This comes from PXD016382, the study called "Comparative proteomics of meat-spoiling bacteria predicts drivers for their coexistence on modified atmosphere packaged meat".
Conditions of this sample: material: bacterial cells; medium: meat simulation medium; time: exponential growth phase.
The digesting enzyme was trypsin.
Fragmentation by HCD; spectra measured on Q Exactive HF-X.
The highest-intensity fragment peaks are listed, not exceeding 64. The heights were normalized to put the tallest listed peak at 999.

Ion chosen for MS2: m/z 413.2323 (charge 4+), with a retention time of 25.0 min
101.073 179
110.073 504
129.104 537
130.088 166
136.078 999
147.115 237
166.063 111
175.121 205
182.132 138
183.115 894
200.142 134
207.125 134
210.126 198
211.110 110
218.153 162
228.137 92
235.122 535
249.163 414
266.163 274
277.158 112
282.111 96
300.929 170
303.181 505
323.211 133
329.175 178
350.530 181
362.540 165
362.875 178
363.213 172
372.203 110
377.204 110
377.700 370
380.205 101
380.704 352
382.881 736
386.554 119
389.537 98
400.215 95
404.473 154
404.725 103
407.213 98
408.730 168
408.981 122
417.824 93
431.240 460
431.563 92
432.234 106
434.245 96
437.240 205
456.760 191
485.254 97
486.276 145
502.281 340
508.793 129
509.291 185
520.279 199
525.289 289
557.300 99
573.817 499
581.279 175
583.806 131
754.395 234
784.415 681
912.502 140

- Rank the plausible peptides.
  QVIYPHKPANAQQR
Confidence: high, 99%

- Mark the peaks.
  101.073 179 a1
110.073 504 immonium H
129.104 537 none
130.088 166 none
136.078 999 immonium Y
147.115 237 none
166.063 111 none
175.121 205 y1
182.132 138 none
183.115 894 none
200.142 134 a2
207.125 134 internal-PH-CO
210.126 198 b2-H2O
211.110 110 b2-NH3
218.153 162 none
228.137 92 b2
235.122 535 internal-PH
249.163 414 internal-IY-CO
266.163 274 internal-HK
277.158 112 internal-IY
282.111 96 none
300.929 170 none
303.181 505 y2
323.211 133 b3-H2O
329.175 178 none
350.530 181 y9+++
362.540 165 none
362.875 178 none
363.213 172 none
372.203 110 none
377.204 110 none
377.700 370 none
380.205 101 none
380.704 352 none
382.881 736 y10+++
386.554 119 none
389.537 98 none
400.215 95 none
404.473 154 none
404.725 103 none
407.213 98 none
408.730 168 precursor-H2O++++
408.981 122 precursor-H2O++++ isotope
417.824 93 none
431.240 460 y3
431.563 92 none
432.234 106 none
434.245 96 none
437.240 205 y11+++
456.760 191 y8++
485.254 97 y4-NH3
486.276 145 b4-H2O
502.281 340 y4
508.793 129 b9-H2O++
509.291 185 b9-NH3++
520.279 199 none
525.289 289 y9++
557.300 99 none
573.817 499 y10++
581.279 175 none
583.806 131 none
754.395 234 none
784.415 681 y7
912.502 140 y8

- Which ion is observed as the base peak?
  The identity of the m/z 136.078 peak is immonium Y: the immonium ion of tyrosine.

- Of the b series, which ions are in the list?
  b2.